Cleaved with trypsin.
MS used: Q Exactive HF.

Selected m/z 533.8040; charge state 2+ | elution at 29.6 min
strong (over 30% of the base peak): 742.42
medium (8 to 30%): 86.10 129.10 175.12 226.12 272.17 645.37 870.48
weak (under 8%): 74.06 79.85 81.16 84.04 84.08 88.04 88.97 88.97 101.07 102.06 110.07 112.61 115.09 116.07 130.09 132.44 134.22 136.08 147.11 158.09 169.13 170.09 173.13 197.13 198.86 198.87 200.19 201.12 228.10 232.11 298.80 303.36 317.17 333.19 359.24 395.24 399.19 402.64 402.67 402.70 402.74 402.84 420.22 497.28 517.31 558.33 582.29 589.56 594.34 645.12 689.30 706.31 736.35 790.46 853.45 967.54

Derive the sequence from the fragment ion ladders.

Given a precursor m/z of 533.8040 and a charge of 2+, the neutral mass equals 1065.593 Da.

y ions read from the C-terminal end; the starting point is water plus a proton (19.018):
y1 175.12: +156.10 = R
y3 359.24: +184.12 = perhaps A + L/I (order unknown)
y5 558.33: +199.09 = perhaps A + Q (order unknown)
y6 645.37: +87.04 = S
y7 742.42: +97.05 = P
y8 870.48: +128.06 = Q
y9 967.54: +97.06 = P
Step from the last y ion to MH+: 99.06 = V

Putting the steps together: VPQPS[gap 199.09][gap 184.12]R. This is not a full sequence.

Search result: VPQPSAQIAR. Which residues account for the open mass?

AQ weighs 199.096, for the gap of 199.09.
IA weighs 184.121, for the gap of 184.12.
Peptide mass: 1065.593 Da (calculated).

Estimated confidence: 99%
Assigned peaks:
84.04	imm Q-NH3
86.10	imm L/I
101.07	imm Q
158.09	y1-NH3
169.13	a2
175.12	y1
197.13	b2
226.12	int PQ
359.24	y3
558.33	y5
645.37	y6
742.42	y7
853.45	y8-NH3
870.48	y8
967.54	y9